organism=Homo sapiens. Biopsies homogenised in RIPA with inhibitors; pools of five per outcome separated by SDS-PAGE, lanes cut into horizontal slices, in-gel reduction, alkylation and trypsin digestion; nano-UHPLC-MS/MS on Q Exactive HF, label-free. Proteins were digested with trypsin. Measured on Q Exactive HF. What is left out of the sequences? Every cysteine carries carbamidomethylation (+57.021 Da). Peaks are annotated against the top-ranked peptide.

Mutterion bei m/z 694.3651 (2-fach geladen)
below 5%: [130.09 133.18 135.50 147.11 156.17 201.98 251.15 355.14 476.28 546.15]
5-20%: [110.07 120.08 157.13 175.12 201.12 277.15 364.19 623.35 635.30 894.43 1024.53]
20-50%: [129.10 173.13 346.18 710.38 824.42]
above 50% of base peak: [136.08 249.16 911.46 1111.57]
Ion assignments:
1111.57 y_10
136.08 Imm-Y
249.16 a_2
911.46 y_8
824.42 y_7
173.13 internal LS-CO
346.18 b_3-H2O
710.38 y_6
277.15 b_2
1024.53 y_9
364.19 b_3
623.35 y_5
175.12 y_1
201.12 internal LS
120.08 Imm-F
894.43 b_8-H2O
476.28 y_4
Peptide matches:
  YLSLSNSFTSLR (99%)
Chemical formula: C62H98N16O20; Precursor mass error: +0.9 ppm; Protein match: Toll-like receptor 3 (TLR3, O15455); Taxon: Homo sapiens; Order taken from the database: Y1-L2, T9-L11